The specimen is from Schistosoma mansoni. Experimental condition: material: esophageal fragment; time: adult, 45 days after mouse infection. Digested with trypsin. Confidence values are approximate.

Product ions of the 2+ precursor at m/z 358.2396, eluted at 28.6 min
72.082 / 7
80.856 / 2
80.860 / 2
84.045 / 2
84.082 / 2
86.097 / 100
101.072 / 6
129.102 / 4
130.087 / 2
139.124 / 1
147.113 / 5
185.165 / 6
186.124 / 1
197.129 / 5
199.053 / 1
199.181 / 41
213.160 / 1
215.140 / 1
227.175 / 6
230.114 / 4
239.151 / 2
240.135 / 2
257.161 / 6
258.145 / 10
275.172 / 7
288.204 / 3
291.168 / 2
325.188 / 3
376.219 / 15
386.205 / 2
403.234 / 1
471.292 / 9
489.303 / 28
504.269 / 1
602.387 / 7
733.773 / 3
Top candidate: IVVISGK
Est. probability: 65%
Observed mass: 714.465 Da
Fragment ions: 147.11 y1, 291.17 y3, 602.39 y6, 213.16 b2, 129.10 y1-18, 130.09 y1-17, 186.12 y2-18, 185.17 a2, 240.14 internal-ISG-18, 258.15 internal-ISG, 72.08 Imm-V, 84.08 Imm-K-17, 86.10 Imm-L/I